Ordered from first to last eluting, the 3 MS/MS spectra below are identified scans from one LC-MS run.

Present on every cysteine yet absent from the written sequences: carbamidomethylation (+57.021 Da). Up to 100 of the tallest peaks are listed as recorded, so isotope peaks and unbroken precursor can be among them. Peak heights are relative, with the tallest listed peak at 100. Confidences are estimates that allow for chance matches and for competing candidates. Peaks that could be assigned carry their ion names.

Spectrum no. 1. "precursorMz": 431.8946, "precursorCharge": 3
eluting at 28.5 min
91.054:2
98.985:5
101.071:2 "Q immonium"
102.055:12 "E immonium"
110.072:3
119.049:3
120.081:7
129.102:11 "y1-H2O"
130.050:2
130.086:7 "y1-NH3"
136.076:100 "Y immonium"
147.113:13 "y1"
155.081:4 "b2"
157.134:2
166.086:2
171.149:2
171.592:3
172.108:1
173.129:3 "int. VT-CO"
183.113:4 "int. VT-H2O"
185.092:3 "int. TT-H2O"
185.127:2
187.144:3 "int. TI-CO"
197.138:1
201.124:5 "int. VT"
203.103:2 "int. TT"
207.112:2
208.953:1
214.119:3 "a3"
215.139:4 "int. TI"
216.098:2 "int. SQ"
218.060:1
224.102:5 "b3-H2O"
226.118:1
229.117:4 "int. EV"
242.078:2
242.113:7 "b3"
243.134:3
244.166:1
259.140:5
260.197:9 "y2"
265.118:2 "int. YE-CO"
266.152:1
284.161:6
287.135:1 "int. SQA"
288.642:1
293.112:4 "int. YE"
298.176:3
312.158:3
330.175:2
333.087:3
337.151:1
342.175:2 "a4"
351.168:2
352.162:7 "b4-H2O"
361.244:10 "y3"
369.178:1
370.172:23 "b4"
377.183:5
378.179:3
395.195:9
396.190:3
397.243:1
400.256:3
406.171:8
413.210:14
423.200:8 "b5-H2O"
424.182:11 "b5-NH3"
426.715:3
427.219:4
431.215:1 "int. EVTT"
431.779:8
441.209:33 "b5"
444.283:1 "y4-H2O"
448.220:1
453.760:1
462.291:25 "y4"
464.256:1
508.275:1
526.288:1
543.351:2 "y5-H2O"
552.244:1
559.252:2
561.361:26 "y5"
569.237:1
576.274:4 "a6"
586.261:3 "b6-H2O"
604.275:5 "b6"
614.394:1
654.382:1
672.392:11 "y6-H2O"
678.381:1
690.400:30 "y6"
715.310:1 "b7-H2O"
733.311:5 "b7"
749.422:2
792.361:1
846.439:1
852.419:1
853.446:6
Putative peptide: PGSQAYEVTTIK - very strong
Mods: none
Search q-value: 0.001
Stretches of unproven order: P1-G2

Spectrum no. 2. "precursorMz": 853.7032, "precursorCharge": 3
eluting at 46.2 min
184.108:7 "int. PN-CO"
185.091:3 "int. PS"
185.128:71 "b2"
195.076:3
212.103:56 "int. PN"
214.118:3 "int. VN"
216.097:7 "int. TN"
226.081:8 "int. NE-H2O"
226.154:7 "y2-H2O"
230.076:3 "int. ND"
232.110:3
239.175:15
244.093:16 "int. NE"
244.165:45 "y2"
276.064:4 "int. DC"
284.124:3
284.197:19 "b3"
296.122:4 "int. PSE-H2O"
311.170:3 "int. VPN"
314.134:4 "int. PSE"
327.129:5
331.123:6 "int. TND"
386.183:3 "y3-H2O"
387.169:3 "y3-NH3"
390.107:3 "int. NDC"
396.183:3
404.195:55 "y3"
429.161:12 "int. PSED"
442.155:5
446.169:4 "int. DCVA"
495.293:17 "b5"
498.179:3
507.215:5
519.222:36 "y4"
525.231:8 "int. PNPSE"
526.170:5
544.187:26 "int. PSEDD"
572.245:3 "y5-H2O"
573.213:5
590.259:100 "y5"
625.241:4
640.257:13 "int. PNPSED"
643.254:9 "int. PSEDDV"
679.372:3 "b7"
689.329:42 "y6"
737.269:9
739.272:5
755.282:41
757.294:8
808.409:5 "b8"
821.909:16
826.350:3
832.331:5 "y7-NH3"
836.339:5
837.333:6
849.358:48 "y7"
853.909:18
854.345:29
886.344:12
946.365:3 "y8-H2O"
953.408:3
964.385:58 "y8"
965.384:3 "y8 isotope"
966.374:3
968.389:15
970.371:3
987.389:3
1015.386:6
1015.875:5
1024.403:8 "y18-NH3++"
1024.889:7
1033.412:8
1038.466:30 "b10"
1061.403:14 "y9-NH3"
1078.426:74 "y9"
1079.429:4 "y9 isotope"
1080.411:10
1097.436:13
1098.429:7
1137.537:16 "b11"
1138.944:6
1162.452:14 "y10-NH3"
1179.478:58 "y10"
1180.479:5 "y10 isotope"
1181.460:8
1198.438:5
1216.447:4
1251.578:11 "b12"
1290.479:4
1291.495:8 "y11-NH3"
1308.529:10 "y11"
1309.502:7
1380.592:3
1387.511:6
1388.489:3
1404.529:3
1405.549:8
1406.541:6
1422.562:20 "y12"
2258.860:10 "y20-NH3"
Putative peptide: IAVPNPSEDDVNETNDCVADCPK - very strong
Mods: only the fixed ones
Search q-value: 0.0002
Stretches of unproven order: I1-A2, P4-N5, P6-S7, P22-K23

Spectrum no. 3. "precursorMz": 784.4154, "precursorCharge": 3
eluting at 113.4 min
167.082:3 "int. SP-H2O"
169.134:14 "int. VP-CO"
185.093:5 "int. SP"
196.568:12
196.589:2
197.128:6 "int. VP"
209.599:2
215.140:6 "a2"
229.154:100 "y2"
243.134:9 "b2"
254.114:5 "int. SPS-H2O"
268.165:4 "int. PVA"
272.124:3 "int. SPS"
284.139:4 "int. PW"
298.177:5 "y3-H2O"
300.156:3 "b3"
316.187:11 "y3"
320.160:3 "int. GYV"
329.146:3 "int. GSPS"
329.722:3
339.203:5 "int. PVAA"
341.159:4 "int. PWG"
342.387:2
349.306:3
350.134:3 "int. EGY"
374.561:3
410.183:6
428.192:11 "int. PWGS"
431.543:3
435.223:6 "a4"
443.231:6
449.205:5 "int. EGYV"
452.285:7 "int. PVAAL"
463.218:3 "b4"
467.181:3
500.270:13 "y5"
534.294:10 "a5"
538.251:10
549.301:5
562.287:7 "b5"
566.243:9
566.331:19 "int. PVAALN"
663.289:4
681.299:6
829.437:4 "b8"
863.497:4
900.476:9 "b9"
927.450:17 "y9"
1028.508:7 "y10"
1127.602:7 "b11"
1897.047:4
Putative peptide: LEGYVPVAALNPVTPWGSPSSPL - very strong
Mods: none
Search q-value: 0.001
Stretches of unproven order: L1-E2, P6-A8, L10-N11, P12-V13, P15-S18, P19-S20, P22-L23

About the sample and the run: Sample organism: Sordaria macrospora. Experimental condition: strain: R19027 (wild type); genotype: wild type; genome: PRJNA391581; material: mycelium; time: 7 days; medium: BMM liquid medium; method: trypsin digestion, pH 8. Proteins were cut into peptides with trypsin.